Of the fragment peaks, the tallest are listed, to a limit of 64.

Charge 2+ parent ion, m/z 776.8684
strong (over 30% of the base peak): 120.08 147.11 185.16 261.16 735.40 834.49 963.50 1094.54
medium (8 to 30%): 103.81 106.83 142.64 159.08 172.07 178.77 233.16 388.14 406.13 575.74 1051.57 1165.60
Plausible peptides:
* TGNDAMEVFEQALK - 99%
PTMs: none
Theoretical neutral mass: 1551.7239 Da
Mass error: -1.1 ppm
Matched intensity: 63%
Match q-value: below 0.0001
From protein: Small ribosomal subunit protein uS7 (rpsG, P21469)
Position in protein: 54-67
Measured neutral mass: 1551.722 Da
Assignments: 147.11 -> y1, 735.40 -> y6, 834.49 -> y7, 963.50 -> y8, 1094.54 -> y9, 1165.60 -> y10, 159.08 -> b2, 388.14 -> b4, 172.07 -> int(GN), 120.08 -> Imm-F

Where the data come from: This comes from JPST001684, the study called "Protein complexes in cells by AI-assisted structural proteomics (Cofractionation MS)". The sample was sourced from Bacillus subtilis subsp. subtilis str. 168. The sample: strain: 168. Enzyme: trypsin. The data come from Q Exactive.